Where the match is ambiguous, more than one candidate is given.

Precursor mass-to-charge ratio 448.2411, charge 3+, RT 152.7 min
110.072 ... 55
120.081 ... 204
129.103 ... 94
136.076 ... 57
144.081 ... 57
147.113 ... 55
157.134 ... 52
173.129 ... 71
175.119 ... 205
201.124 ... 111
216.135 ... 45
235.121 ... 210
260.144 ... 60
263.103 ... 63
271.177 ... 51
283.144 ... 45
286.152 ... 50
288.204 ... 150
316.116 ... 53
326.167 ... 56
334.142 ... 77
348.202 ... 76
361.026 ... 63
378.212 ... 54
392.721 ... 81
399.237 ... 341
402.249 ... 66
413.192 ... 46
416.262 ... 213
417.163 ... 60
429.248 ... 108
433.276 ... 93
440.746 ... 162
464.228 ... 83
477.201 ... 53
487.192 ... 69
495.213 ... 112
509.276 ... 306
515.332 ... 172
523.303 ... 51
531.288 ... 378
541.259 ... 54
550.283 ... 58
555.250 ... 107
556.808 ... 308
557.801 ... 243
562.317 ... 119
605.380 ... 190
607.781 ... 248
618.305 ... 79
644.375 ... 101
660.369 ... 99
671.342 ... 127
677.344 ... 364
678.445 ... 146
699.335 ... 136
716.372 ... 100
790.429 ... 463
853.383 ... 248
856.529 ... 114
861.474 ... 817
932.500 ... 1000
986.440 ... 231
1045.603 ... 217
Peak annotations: no assignments
Ranking: none found

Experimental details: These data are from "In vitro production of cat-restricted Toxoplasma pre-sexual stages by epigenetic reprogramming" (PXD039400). The study's record names Homo sapiens and Toxoplasma gondii RH. Infected human fibroblasts were lysed in cell lysis buffer. Proteins were stacked on a NuPAGE gel and digested in-gel with trypsin. NanoLC-MS/MS used a 200 cm µPAC column, a 360-min gradient and a Q Exactive HF. Cleaved with trypsin. Instrument: Q Exactive HF.